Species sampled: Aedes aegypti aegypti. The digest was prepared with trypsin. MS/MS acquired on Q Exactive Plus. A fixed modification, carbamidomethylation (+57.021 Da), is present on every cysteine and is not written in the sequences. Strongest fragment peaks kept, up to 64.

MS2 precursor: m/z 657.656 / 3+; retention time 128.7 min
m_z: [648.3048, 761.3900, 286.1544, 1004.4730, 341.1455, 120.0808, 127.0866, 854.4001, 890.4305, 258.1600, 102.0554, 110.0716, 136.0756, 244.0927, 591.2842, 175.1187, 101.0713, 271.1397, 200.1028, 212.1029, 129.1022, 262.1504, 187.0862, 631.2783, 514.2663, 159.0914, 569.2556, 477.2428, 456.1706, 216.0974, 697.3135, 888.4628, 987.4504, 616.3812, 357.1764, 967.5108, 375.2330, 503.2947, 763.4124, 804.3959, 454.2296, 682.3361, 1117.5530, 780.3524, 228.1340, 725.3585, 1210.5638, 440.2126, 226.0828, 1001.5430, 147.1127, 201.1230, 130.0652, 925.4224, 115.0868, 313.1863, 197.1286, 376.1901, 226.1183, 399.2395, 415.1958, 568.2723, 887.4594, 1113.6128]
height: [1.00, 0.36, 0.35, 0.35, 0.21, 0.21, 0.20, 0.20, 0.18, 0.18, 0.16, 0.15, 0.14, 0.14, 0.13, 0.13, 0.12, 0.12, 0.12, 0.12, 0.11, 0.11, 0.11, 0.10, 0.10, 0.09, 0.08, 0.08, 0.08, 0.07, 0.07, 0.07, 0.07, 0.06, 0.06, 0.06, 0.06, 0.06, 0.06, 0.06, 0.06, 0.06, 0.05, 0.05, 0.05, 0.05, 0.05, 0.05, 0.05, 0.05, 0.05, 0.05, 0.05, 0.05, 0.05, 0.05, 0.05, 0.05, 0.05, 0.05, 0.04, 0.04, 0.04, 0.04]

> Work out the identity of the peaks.
m/z 175.1187: y(1) +R
m/z 262.1504: y(2) +S
m/z 376.1901: y(3) +N
m/z 477.2428: y(4) +T
m/z 591.2842: y(5) +N
m/z 648.3048: y(6) +G
m/z 761.3900: y(7) +I
m/z 890.4305: y(8) +E
m/z 1004.4730: y(9) +N
m/z 1117.5530: y(10) +I
m/z 286.1544: b(2) +VW
m/z 399.2395: b(3) +L
m/z 514.2663: b(4) +D
m/z 725.3585: b(6) +PN
m/z 854.4001: b(7) +E
m/z 1210.5638: b(10) +INE
m/z 631.2783: y(6)-NH3
m/z 987.4504: y(9)-NH3
m/z 258.1600: a(2)
m/z 212.1029: int. PN
m/z 216.0974: int. NT
m/z 226.0828: int. NE-H2O
m/z 228.1340: int. IN
m/z 244.0927: int. NE
m/z 341.1455: int. PNE
m/z 357.1764: int. NEI
m/z 415.1958: int. WLD
m/z 440.2126: int. LDPN
m/z 454.2296: int. PNEI
m/z 456.1706: int. DPNE
m/z 568.2723: int. PNEIN
m/z 697.3135: int. PNEINE
m/z 102.0554: E immonium
m/z 159.0914: W immonium

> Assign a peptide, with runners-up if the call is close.
VWLDPNEINEIGNTNSR (99%)

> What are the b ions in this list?
b2, b3, b4, b6, b7 and b10.